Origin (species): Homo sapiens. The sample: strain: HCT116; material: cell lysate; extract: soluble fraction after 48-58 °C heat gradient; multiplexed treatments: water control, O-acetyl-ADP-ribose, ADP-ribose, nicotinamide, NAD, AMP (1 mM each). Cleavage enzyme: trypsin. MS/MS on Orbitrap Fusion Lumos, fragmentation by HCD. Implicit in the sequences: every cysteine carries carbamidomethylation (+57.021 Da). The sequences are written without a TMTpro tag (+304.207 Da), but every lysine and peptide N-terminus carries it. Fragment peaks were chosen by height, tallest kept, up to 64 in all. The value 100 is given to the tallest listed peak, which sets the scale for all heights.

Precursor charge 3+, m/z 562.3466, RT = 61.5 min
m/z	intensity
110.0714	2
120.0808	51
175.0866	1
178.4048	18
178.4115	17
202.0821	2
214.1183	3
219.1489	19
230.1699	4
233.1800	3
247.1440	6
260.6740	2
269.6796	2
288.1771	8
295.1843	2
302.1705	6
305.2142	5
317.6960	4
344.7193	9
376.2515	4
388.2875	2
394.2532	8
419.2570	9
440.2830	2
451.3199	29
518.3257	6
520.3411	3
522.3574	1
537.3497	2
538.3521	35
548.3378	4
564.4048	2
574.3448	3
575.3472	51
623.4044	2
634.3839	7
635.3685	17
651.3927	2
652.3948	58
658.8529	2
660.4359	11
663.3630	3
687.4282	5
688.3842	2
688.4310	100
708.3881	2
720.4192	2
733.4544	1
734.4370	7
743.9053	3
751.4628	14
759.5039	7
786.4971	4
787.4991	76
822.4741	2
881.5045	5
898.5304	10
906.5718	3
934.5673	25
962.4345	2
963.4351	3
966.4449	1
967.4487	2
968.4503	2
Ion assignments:
F immonium 120.0808
internal NS 202.0821
internal VN 214.1183
internal VF-CO 219.1489
internal VF 247.1440
y2-H2O++ 260.6740
y2++ 269.6796
intact tag 305.2142
y3-H2O++ 317.6960
b1 419.2570
y1 451.3199
b2 518.3257
y2-H2O 520.3411
y2 538.3521
b3 575.3472
y3-H2O 634.3839
y3-NH3 635.3685
y3 652.3948
a4 660.4359
b4 688.4310
y4-H2O 733.4544
y4-NH3 734.4370
y4 751.4628
a5 759.5039
b5 787.4991
y5-NH3 881.5045
y5 898.5304
a6 906.5718
b6 934.5673
Sequence: NVGLVFVNSK
Reliability: confident
Mods: only the fixed ones; Calculated mass: 1684.0169 Da; Mass error: +0.6 ppm; Explained intensity: 81%; Protein: Mineralization regulator ANKH (ANKH, Q9HCJ1); Residues: 71-80; Observed mass: 1684.018 Da; Stretches of unproven order: none